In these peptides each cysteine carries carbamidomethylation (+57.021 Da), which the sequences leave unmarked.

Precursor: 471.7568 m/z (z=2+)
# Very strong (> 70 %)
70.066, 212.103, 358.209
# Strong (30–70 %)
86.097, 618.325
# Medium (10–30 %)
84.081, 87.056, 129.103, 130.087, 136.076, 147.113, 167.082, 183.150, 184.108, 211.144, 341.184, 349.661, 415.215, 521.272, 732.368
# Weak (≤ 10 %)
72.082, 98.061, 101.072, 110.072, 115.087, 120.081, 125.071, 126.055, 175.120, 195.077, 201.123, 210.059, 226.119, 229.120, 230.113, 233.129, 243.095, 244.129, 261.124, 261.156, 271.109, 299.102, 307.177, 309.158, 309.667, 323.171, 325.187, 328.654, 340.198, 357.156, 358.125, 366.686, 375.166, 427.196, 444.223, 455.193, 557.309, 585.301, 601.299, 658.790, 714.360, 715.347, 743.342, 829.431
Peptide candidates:
1. LPNPYPNK, probability 99%
Modifications: none | Elemental formula: C44H67N11O12 | Error: +2.1 ppm | Matched intensity: 82% | Source protein: Cytochrome c domain-containing protein (cyc-1, Q18853) | Protein positions: 127-134 | Precursor neutral mass: 941.499 Da | Order taken from the database: none
Labelled peaks: 147.113: y1+ | 261.156: y2+ | 358.209: y3+ | 521.272: y4+ | 618.325: y5+ | 309.667: y5++ | 732.368: y6+ | 366.686: y6++ | 415.215: y7++ | 211.144: b2+ | 325.187: b3+ | 585.301: b5+ | 129.103: y1-H2O+ | 130.087: y1-NH3+ | 244.129: y2-NH3+ | 340.198: y3-H2O+ | 341.184: y3-NH3+ | 601.299: y5-NH3+ | 715.347: y6-NH3+ | 307.177: b3-H2O+ | 183.150: a2+ | 557.309: a5+ | 184.108: int(PN-CO) | 212.103: int(PN) | 233.129: int(PY-CO) | 261.124: int(PY) | 309.158: int(PNP) | 375.166: int(NPY) | 70.066: imm(P) | 84.081: imm(K-NH3) | 86.097: imm(L/I) | 87.056: imm(N) | 136.076: imm(Y)

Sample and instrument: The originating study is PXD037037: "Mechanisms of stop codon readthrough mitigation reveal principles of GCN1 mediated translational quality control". Species listed for the study: Caenorhabditis elegans and Homo sapiens. Cleavage enzyme: trypsin. Setup: Q Exactive HF, HCD.